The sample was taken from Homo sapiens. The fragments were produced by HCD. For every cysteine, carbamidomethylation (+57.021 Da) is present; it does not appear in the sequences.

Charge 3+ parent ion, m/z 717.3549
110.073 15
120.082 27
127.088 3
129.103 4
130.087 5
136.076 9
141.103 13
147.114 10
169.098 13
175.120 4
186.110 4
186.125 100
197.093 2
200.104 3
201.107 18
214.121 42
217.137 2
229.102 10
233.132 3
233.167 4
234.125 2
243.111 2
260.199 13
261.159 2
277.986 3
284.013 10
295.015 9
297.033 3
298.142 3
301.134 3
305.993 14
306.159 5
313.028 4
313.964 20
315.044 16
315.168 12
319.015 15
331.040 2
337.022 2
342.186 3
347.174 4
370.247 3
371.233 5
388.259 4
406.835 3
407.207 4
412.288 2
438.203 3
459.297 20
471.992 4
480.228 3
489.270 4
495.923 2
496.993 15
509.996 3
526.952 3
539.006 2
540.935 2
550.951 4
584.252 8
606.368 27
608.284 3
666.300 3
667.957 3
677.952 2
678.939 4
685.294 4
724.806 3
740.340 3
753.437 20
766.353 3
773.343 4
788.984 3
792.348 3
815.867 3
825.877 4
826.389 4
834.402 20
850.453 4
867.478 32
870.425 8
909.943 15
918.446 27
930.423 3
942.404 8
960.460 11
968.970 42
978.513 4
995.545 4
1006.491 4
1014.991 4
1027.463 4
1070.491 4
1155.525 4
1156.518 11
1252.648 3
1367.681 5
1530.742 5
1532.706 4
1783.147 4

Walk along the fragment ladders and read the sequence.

Precursor at m/z 717.3549 and 3+, hence neutral mass 2149.043 Da.

The y-ion series, read from the C-terminus, with a start of 19.018 (water plus a proton):
y1 147.114: +128.096 = K
y2 260.199: +113.085 = L/I
y3 388.259: +128.060 = Q
y4 459.297: +71.038 = A
y5 606.368: +147.071 = F
y6 753.437: +147.069 = F
y7 867.478: +114.041 = N
y8 995.545: +128.067 = Q
y10 1252.648: +257.103 = a mass that would fit A + W, or C(+57.02) + P, or E + Q
y11 1367.681: +115.033 = D
y12 1530.742: +163.061 = Y
Whole peptide (MH+) minus the last y ion: 619.31 = a gap, left open

b ladder as read from the N-terminus, with a proton (1.007) as the base:
b2 214.121: +213.114 = a mass that would fit G + R, or N + V
b3 315.168: +101.047 = T
b? 1027.463: +712.295 = a gap, left open
b? 1155.525: +128.062 = Q

b 315.168 plus y 1530.742 differs from the neutral mass plus two protons by 305.15 = a gap, left open
b 1027.463 plus y 1252.648 differs from the neutral mass plus two protons by 129.05 = E

Partial sequence: [213.114]T[305.15]YDEQQNFFAQLK. L = Leu or Ile.

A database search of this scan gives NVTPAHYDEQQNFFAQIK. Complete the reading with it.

NV accounts for the 213.114 gap (calc. 213.111).
PAH accounts for the 305.15 gap (calc. 305.149).
Peptide mass: 2149.023 Da (calculated).

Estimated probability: 0.99
Ions assigned:
Imm-H: 110.073
Imm-F: 120.082
y1-H2O: 129.103
y1-NH3: 130.087
Imm-Y: 136.076
internal PA-CO: 141.103
y1: 147.114
internal PA: 169.098
a2: 186.125
b2-NH3: 197.093
internal AQ: 200.104
b2: 214.121
internal QN: 243.111
y2: 260.199
b3-NH3: 298.142
internal HY: 301.134
internal PAH: 306.159
b3: 315.168
internal FAQ: 347.174
y3-H2O: 370.247
y3-NH3: 371.233
y3: 388.259
internal TPAH: 407.207
y4: 459.297
internal NFFA: 480.228
internal PAHYD: 584.252
y5: 606.368
y6: 753.437
b7-NH3: 766.353
y13-NH3(2+): 825.877
y13(2+): 834.402
y7-NH3: 850.453
y7: 867.478
y15-NH3(2+): 909.943
y15(2+): 918.446
y16-NH3(2+): 960.460
y16(2+): 968.970
y8-NH3: 978.513
y8: 995.545
b9: 1027.463
b10: 1155.525
y10: 1252.648
y11: 1367.681
y12: 1530.742